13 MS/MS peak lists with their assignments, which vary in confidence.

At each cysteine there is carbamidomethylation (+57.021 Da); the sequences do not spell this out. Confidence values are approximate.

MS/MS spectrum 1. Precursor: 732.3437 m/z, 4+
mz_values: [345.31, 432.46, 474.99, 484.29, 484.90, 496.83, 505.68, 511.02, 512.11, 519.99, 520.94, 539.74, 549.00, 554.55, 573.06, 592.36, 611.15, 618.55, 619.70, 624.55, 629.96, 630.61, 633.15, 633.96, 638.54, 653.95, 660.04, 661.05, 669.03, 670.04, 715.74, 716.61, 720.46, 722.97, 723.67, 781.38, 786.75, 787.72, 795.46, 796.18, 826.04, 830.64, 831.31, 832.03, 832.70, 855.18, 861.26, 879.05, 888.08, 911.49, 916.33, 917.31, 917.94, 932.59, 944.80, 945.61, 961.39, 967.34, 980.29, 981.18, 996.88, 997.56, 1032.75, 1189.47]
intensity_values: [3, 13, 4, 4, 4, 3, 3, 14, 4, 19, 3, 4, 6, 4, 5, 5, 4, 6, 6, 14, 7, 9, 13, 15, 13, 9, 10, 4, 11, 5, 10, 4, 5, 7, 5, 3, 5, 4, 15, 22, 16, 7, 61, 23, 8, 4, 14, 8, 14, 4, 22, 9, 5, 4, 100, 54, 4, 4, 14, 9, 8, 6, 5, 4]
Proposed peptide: EHQGTIDWAGGLAQWDQ(+0.98)APFAAHYQK
Match probability: 45%
Not ruled out: EHQGTIDWAGGLAQ(+0.98)WDQAPFAAHYQK (35%); EHQGTIDWAGGLAQWDQAPFAAHYQ(+0.98)K (5%)
The peaks do not settle the modification site.
Peak annotations (first sequence): 944.80 y17^2, 831.31 y14^2, 916.33 y16^2, 796.18 y13^2, 519.99 b9^2, 826.04 b15^2 or y22^3, 980.29 y18^2, 888.08 y15^2, 633.15 b12^2, 669.03 b13^2, 660.04 b13-H2O^2, 630.61 y17^3, 484.29 b8^2, 967.34 b8, 961.39 y8, 781.38 b7

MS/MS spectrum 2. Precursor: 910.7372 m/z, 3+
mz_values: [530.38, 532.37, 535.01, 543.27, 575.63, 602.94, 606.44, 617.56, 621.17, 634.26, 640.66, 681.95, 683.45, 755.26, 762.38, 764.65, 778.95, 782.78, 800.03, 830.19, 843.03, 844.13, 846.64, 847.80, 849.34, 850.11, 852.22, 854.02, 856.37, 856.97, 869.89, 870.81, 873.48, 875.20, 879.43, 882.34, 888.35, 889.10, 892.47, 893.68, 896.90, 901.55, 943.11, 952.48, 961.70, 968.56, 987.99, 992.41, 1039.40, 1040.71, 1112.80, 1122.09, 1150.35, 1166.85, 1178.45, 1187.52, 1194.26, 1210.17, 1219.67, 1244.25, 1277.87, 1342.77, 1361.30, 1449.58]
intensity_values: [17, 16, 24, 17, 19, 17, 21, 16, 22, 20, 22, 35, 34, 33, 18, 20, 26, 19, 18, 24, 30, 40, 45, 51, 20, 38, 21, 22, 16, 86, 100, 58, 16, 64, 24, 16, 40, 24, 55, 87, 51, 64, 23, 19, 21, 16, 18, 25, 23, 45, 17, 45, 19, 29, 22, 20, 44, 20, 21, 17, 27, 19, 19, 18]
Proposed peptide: DQIMYAGNVGTADNWGCNM(+15.99)QIIDK
Match probability: 75%
Not ruled out: DQIMYAGNVGTADNW(+15.99)GCNMQIIDK (15%)
The peaks do not settle the modification site.
Peak annotations (first sequence): 869.89 y15^2, 847.80 b16^2, 1122.09 y20^2 or b20^2, 1040.71 y19^2, 755.26 y12^2, 992.41 b9, 1178.45 b21^2 or y21-H2O^2, 634.26 b5-NH3, 1187.52 y21^2, 1150.35 b11, 762.38 b7-NH3, 1244.25 y22^2

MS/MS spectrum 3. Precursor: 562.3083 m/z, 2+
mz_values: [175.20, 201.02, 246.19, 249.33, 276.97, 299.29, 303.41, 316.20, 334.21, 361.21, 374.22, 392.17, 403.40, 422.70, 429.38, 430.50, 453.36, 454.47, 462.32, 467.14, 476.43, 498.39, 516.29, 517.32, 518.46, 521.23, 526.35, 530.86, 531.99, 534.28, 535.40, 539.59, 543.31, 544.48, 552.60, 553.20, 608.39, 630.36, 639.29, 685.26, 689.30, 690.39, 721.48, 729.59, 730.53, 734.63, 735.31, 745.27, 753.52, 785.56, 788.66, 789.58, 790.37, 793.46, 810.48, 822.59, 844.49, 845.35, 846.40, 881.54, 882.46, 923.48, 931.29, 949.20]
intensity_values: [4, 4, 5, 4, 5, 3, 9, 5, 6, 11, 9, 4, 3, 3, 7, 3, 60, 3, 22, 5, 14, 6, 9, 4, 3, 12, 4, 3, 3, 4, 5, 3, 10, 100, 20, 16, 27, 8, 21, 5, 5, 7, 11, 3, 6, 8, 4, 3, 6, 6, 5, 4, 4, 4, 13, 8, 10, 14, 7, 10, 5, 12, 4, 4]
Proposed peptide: ISTTLSFAGAR
Match probability: 99%
Not ruled out: none
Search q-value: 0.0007
Peak annotations: 453.36 y9-H2O^2, 608.39 y6, 462.32 y9^2, 553.20 parent-H2O^2, 923.48 y9, 521.23 y5, 361.21 y7^2, 721.48 y7, 374.22 y4, 303.41 y3, 516.29 b5, 822.59 y8, 498.39 b5-H2O, 246.19 y2, 793.46 a8, 175.20 y1, 517.32 b5 13C

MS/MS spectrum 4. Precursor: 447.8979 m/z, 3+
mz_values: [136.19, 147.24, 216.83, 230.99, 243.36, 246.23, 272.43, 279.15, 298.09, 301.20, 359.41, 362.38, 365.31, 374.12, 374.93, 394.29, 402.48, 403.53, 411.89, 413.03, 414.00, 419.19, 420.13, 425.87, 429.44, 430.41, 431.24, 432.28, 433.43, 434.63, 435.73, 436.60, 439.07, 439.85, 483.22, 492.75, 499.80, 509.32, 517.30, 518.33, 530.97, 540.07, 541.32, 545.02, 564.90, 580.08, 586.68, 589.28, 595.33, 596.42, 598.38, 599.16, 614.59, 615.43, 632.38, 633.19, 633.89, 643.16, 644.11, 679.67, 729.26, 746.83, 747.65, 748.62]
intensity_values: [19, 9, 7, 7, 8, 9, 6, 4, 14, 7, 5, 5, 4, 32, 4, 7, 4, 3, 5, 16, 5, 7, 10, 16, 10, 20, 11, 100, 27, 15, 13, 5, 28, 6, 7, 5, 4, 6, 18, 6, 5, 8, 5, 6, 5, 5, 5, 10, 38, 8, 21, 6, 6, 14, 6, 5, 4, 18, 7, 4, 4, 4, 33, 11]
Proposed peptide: RGFAYN(+0.98)DASLVK
Match probability: 95%
Not ruled out: none
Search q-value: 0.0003
Peak annotations: 432.28 b4, 595.33 b5, 374.12 y7^2, 433.43 b4 13C, 598.38 b11^2, 136.19 immonium Y, 517.30 y5, 589.28 b11-H2O^2, 147.24 y1, 246.23 y2, 596.42 b5 13C, 518.33 y5 13C, 632.38 y6, 359.41 y3, 564.90 y10^2

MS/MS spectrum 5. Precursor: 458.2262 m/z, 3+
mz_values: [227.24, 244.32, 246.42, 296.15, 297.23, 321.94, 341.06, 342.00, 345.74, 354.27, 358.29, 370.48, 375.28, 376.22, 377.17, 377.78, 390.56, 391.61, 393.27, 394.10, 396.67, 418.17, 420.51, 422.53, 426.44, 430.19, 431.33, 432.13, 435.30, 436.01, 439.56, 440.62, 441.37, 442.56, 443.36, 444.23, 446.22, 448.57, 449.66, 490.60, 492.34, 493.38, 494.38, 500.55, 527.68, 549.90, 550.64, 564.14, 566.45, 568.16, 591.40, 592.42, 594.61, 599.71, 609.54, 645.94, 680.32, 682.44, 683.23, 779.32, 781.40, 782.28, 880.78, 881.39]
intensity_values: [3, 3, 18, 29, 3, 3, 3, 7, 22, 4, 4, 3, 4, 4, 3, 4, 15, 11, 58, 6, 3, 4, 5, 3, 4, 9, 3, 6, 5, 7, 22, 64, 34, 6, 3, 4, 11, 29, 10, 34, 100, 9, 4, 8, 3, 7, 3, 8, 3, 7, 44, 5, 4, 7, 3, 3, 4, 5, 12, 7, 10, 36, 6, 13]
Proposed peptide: HDWEN(+0.98)VVVFAR
Match probability: 99%
Not ruled out: none
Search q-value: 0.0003
Peak annotations: 492.34 y4, 393.27 y3, 591.40 y5, 782.28 b6, 441.37 b7^2, 490.60 b8^2, 296.15 y5^2, 345.74 y6^2, 881.39 b7, 683.23 b5, 493.38 y4 13C, 568.16 b4, 394.10 y3 13C, 592.42 y5 13C, 375.28 y3-H2O

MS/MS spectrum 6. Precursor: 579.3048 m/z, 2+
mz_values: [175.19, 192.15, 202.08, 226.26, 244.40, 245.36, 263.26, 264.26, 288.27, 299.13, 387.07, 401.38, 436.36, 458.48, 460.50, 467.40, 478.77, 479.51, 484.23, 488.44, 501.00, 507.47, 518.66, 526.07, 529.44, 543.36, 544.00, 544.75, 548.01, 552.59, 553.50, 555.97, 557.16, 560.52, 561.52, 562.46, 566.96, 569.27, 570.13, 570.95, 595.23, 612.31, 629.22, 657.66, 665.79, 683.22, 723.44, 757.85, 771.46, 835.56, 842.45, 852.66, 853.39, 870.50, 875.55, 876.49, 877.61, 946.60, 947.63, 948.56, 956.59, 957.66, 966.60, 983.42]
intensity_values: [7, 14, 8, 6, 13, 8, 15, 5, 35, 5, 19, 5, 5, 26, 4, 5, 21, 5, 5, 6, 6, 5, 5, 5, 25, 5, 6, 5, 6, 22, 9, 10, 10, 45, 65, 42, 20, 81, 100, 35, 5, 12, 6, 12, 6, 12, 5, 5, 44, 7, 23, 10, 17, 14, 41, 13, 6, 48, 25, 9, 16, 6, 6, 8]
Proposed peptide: SNNANQAGILR
Match probability: 99%
Not ruled out: none
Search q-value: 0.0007
Cleavage: one end was not made by the enzyme
Peak annotations: 570.13 parent-H2O^2, 771.46 y7, 288.27 y2, 458.48 y4, 529.44 y5, 842.45 y8, 478.77 y9^2, 853.39 b9-NH3, 956.59 y9, 870.50 b9, 612.31 b6-NH3, 202.08 b2, 983.42 b10, 175.19 y1, 957.66 y9 13C, 966.60 b10-NH3, 629.22 b6, 484.23 b5-NH3, 299.13 b3-NH3, 401.38 y3

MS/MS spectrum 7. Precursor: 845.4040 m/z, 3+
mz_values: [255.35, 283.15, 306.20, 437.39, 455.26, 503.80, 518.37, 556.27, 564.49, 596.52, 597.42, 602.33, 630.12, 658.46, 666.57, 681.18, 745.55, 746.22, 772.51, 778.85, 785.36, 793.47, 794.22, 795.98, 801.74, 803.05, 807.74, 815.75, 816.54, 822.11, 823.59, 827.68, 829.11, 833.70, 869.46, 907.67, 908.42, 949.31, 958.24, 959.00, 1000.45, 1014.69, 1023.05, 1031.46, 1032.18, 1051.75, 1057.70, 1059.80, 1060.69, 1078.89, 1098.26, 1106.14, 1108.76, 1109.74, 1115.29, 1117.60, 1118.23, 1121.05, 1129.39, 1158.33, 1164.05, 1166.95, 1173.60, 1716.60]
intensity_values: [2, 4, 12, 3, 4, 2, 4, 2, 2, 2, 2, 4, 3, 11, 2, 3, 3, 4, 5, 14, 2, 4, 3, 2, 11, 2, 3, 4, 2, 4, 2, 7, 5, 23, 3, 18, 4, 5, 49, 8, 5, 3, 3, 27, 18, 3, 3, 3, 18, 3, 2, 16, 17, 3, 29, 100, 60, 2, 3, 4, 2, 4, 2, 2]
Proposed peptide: GGSVN(+0.98)GFTLDNGVGEFILTHPDMR
Match probability: 80%
Not ruled out: none
Peak annotations: 1117.60 y20^2, 958.24 y17^2, 1115.29 b22^2, 1031.46 y18^2, 833.70 b17^2, 907.67 y16^2, 1108.76 y20-H2O^2, 1106.14 b22-H2O^2, 778.85 y21^3, 306.20 y2, 658.46 y11^2, 602.33 b7-H2O, 793.47 y14^2, 518.37 y4, 283.15 b4-H2O, 455.26 b6-H2O, 869.46 y7, 745.55 y20^3, 1057.70 b21^2

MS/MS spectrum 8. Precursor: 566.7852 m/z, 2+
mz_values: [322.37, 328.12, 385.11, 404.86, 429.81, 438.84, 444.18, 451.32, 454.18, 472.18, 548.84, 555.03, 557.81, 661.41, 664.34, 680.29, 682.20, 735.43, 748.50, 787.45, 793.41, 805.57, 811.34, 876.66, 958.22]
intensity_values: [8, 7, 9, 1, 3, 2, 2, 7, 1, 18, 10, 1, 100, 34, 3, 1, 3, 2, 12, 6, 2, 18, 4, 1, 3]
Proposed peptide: (+27.99)-IDAGSPIEFR
Match probability: 90%
Not ruled out: none
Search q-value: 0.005
Peak annotations: 557.81 parent-H2O^2, 661.41 y5, 472.18 b5, 805.57 y7, 748.50 y6, 385.11 b4, 451.32 y3, 328.12 b3, 787.45 y7-H2O, 811.34 b8, 429.81 y8-H2O^2, 682.20 b7, 664.34 b7-H2O, 958.22 b9, 793.41 b8-H2O, 454.18 b5-H2O

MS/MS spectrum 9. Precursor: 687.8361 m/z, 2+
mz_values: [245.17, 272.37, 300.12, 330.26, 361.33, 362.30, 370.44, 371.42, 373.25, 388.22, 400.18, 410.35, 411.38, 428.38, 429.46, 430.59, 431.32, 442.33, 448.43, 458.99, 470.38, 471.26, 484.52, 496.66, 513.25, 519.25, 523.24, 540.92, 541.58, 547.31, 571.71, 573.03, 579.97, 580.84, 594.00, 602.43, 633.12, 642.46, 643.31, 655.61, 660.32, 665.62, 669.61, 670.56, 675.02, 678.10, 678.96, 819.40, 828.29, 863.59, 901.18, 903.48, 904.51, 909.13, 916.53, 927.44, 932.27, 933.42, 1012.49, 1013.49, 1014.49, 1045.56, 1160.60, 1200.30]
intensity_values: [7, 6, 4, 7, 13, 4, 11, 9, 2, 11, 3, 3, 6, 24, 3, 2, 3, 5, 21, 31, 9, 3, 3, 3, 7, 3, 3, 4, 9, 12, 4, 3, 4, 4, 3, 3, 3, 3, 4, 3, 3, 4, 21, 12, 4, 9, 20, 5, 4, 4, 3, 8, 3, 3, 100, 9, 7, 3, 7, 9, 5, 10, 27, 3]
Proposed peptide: TLDEPSGQVSWR
Match probability: 99%
Not ruled out: none
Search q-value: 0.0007
Cleavage: one end was not made by the enzyme
Peak annotations: 916.53 y8, 458.99 y8^2, 1160.60 y10, 448.43 y3, 678.96 parent-H2O^2, 361.33 y2, 547.31 y4, 1045.56 y9, 927.44 b9, 330.26 b3, 1014.49 b10, 819.40 y7, 643.31 b6, 580.84 y10^2, 828.29 b8, 362.30 y2 13C, 410.35 y7^2

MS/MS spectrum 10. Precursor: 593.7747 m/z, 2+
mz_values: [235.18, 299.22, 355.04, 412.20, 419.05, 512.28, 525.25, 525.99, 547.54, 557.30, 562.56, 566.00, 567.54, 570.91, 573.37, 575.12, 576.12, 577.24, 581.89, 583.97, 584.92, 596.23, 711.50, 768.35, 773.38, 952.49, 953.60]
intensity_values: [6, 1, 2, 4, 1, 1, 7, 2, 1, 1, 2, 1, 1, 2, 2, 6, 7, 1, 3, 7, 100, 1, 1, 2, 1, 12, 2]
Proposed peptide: HPALGN(+0.98)GCFGR
Match probability: 98%
Not ruled out: none
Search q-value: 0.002
Peak annotations: 584.92 parent-H2O^2, 952.49 y9, 525.25 y10^2, 235.18 b2, 573.37 b6-H2O, 953.60 y9 13C

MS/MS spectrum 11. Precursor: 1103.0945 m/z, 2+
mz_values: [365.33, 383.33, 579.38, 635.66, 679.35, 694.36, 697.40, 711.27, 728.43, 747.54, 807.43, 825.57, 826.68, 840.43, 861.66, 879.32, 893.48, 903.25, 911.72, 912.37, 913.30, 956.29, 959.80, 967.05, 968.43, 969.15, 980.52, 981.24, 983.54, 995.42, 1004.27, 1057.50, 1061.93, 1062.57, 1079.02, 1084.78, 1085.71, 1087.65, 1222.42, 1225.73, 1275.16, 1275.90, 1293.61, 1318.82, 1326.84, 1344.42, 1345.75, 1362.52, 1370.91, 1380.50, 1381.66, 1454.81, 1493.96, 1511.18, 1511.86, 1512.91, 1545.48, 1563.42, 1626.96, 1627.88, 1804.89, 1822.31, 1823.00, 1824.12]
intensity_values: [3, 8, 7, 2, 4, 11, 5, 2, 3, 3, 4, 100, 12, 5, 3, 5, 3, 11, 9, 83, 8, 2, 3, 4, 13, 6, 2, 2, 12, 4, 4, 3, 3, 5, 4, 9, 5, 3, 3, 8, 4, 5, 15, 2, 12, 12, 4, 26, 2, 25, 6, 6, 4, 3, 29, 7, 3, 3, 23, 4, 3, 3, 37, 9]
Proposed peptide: TPALPVN(+0.98)GGATELASPPQGSVLK
Match probability: 99%
Not ruled out: none
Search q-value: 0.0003
Peak annotations: 825.57 y8, 912.37 y9 or y19^2, 1823.00 y19, 1511.86 y16, 1380.50 b15, 1626.96 y17, 1293.61 b14, 968.43 y20^2, 1326.84 y13, 983.54 y10, 826.68 y8 13C, 694.36 b7, 903.25 y19-H2O^2, 1824.12 y19 13C, 383.33 b4, 1225.73 y12, 579.38 b6, 1512.91 y16 13C, 1381.66 b15 13C, 1454.81 y15, 1275.90 b14-H2O, 879.32 b10, 1004.27 y21^2, 1493.96 y16-H2O, 807.43 y8-H2O, 1627.88 y17 13C, 1804.89 y19-H2O, 365.33 b4-H2O, 728.43 y7, 861.66 b10-H2O, 980.52 b11

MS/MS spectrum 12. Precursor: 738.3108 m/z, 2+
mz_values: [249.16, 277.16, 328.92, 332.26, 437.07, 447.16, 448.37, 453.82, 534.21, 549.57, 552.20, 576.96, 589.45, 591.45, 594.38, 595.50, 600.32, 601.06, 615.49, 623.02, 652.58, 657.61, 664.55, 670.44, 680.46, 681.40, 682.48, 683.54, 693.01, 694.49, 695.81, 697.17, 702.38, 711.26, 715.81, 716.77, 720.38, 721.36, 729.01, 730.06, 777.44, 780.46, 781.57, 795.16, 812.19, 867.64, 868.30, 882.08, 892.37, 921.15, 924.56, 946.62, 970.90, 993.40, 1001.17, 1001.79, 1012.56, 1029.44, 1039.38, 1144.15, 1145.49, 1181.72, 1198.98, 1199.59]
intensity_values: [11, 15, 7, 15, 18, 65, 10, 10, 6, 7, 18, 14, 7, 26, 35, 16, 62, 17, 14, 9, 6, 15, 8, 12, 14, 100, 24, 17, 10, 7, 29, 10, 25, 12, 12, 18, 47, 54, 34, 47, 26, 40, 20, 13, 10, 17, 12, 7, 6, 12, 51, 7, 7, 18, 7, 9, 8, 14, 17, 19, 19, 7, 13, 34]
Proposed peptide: FECDGSVSFN(+0.98)GQK
Match probability: 98%
Not ruled out: none
Peak annotations: 681.40 y6, 447.16 y4, 600.32 y11^2, 924.56 y9, 780.46 y7, 594.38 y5, 729.01 parent-H2O^2, 1199.59 y11, 777.44 b7-H2O, 682.48 y6 13C, 781.57 y7 13C, 552.20 b4, 437.07 b3, 867.64 y8, 1039.38 y10, 595.50 y5 13C, 332.26 y3, 277.16 b2, 1029.44 b9, 795.16 b7, 249.16 a2, 1181.72 y11-H2O, 534.21 b4-H2O

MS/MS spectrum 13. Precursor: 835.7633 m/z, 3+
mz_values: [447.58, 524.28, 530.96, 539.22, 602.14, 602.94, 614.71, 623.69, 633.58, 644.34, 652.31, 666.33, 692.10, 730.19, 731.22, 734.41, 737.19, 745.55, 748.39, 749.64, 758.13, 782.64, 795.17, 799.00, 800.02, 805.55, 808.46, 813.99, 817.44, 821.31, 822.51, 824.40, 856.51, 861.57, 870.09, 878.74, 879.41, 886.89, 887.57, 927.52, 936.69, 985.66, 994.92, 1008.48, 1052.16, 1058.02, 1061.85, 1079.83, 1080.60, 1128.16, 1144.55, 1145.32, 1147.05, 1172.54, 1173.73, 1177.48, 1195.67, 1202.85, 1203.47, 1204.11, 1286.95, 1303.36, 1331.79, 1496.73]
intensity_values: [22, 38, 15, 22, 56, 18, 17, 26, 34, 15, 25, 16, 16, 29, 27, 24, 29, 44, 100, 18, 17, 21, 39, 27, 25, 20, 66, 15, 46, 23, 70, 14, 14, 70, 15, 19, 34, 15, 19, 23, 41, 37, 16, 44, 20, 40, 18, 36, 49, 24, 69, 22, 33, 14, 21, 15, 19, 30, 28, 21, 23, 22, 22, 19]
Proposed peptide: FATVHLINNYWNGLIDSGVNTR with an M+1 precursor
Match probability: 90%
Not ruled out: none
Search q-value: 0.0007
Peak annotations: 748.39 y7, 822.51 b14^2, 861.57 y8, 1008.48 b18^2, 936.69 b16^2, 1058.02 b19^2, 633.58 y6, 879.41 b15^2, 927.52 b16-H2O^2, 1331.79 y12, 1173.73 b10, 782.64 b7, 666.33 y12^2, 870.09 b15-H2O^2

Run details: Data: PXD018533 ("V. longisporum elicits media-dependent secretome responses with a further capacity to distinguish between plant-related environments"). Source species: Verticillium longisporum. Recorded for this sample: strain: Vl43; material: culture supernatant (exoproteome); medium: simulated xylem medium; time: 4 days in test medium after 4 days pre-culture. Proteins were digested with trypsin. Instrument = LTQ Orbitrap Velos; fragmentation = CID. The fragment scans are low resolution (about ±0.5 m/z).